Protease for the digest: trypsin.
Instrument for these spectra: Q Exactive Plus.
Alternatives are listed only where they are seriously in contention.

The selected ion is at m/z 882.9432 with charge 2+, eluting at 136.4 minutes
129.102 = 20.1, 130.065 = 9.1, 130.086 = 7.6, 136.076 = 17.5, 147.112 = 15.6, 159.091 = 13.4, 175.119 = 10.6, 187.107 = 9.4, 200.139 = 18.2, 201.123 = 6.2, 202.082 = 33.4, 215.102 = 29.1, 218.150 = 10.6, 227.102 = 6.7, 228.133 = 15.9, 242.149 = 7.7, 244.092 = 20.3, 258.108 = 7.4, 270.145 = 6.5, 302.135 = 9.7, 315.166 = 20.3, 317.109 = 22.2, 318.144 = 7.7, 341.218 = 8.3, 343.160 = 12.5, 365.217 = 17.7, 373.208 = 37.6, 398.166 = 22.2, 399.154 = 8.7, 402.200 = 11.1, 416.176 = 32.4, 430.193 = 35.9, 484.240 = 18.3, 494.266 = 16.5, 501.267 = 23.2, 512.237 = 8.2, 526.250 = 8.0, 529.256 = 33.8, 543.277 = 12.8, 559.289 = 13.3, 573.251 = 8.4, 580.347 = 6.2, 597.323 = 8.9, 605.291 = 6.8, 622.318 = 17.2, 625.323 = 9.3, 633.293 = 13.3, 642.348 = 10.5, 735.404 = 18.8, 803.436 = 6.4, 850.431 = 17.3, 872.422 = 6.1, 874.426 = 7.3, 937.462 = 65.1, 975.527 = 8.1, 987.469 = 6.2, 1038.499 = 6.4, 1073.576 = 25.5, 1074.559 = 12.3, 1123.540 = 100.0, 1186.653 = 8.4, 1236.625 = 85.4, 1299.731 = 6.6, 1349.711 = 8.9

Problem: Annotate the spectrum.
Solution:
| m/z | ion |
|---|---|
| 147.11 | y1+ +K |
| 218.15 | y2+ +A |
| 365.22 | y3+ +F |
| 494.27 | y4+ +E |
| 622.32 | y5+ +Q |
| 735.40 | y6+ +I |
| 850.43 | y7+ +D |
| 937.46 | y8+ +S |
| 1123.54 | y9+ +W |
| 1236.63 | y10+ +L |
| 1349.71 | y11+ +I |
| 215.10 | b2+ +VD |
| 302.14 | b3+ +S |
| 416.18 | b4+ +N |
| 529.26 | b5+ +I |
| 642.35 | b6+ +L |
| 129.10 | y1-H2O+ |
| 130.09 | y1-NH3+ |
| 200.14 | y2-H2O+ |
| 201.12 | y2-NH3+ |
| 605.29 | y5-NH3+ |
| 398.17 | b4-H2O+ |
| 399.15 | b4-NH3+ |
| 512.24 | b5-NH3+ |
| 625.32 | b6-NH3+ |
| 187.11 | a2+ |
| 501.27 | a5+ |
| 874.43 | precursor-NH3++ |
| 202.08 | int(SN) |
| 228.13 | int(NI) |
| 242.15 | int(IQ) |
| 258.11 | int(QE) |
| 315.17 | int(SNI) |
| 317.11 | int(DSN) |
| 341.22 | int(NIL) |
| 430.19 | int(DSNI) |
| 159.09 | imm W |

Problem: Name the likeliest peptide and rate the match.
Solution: VDSNILWSDIQEFAK
Confidence: firm, 99%